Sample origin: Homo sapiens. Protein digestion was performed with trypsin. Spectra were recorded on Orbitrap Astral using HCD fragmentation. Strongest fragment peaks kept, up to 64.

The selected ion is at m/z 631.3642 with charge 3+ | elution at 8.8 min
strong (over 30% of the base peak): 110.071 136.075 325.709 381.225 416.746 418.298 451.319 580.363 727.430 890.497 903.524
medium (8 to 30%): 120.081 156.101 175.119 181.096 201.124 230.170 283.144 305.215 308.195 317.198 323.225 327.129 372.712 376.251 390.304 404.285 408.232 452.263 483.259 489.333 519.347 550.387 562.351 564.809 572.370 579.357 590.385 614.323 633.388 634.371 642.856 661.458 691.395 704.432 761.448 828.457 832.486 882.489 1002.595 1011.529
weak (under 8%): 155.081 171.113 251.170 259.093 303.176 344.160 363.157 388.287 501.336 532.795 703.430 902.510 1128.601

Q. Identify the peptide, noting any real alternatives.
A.
- (+304.21)-ITNQAAVYFEK(+304.21) (prob. 0.99)

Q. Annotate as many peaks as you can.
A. y1 +K(+304.21) at 451.319, y2 +E at 580.363, y3 +F at 727.430, y4 +Y at 890.497, b1 +(+304.21)-I at 418.298, b2 +T at 519.347, b3 +N at 633.388, b4 +Q at 761.448, b5 +A at 832.486, b6 +A at 903.524, b7 +V at 1002.595, y2-H2O at 562.351, b2-H2O at 501.336, a1 at 390.304, int AV at 171.113, imm(F) at 120.081, imm(Y) at 136.075, whole tag at 305.215